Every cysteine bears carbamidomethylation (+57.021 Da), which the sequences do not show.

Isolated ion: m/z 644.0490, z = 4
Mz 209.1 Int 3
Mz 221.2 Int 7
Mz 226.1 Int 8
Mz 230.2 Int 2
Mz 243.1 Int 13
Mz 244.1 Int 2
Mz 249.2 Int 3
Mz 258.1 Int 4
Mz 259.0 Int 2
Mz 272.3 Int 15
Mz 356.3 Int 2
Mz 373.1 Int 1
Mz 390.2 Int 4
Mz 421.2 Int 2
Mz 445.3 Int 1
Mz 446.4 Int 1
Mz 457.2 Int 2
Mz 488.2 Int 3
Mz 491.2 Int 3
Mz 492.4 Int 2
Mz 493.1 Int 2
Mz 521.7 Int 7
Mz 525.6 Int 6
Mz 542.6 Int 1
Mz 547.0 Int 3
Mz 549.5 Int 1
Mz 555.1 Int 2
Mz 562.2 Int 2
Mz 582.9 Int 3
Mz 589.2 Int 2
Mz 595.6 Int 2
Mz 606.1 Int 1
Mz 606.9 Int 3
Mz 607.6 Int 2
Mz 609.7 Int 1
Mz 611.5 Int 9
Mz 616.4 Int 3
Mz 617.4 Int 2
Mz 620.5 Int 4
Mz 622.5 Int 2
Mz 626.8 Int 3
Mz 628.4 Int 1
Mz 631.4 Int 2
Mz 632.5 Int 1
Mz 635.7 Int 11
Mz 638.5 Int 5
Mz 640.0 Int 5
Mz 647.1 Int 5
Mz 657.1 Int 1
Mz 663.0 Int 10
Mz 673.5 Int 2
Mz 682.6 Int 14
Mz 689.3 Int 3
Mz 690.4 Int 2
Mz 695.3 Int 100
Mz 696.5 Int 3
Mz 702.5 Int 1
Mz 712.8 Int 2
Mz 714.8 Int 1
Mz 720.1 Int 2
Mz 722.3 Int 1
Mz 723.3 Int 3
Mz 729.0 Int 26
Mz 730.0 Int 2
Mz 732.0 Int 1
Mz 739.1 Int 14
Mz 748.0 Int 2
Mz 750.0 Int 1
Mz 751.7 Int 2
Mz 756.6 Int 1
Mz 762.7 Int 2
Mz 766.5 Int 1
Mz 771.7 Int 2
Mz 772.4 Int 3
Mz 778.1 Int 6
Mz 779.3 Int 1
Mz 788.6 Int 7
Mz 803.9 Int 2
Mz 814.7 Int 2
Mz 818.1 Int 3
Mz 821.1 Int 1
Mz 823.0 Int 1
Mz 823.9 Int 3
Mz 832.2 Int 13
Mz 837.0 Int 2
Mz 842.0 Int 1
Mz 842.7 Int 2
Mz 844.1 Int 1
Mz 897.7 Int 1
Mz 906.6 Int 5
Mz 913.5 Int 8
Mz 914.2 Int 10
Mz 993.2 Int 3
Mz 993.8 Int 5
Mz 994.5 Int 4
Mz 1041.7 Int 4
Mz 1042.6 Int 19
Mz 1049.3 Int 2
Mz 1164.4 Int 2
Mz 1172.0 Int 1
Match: NQFTPCYSVLAKDCGSEKSEPR
Confidence: near certain
Alternatives: n/a
Modified residues: only the fixed ones
Formula: C108H169N31O38S2
Theoretical neutral mass: 2572.1686 Da
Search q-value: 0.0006
Protein match: Vitellogenin-6 (vit-6, P18948)
Order taken from the database: N1-Q2, Y7-S8, A11-K12, D13-E17, S19-E20, P21-R22
Ions assigned:
mz,ion
226.1,b2-NH3
243.1,b2
272.3,y2
390.2,b3
488.2,y4
491.2,b4
616.4,y5
663.0,y17(3+)
682.6,y12(2+)
695.3,y18(3+)
729.0,y19(3+)
739.1,y13(2+)
788.6,y14(2+)
832.2,y15(2+) or y7
913.5,y16(2+)
1164.4,y10

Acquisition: Species of origin: Caenorhabditis elegans. The study profiles the amyloid proteome of Caenorhabditis elegans, comparing wild-type (N2) worms with an mstr strain. Amyloids were enriched from young adult worms and analysed by bottom-up proteomics. The sample: strain: N2; genotype: wild type; material: whole worms; time: young adult; extract: amyloid enrichment (water-recovered, NaCl-precipitated insoluble fraction). Digestion: trypsin. Measured on Orbitrap Fusion Lumos (HCD). Fragments were measured at unit resolution, so match them within 0.5 m/z.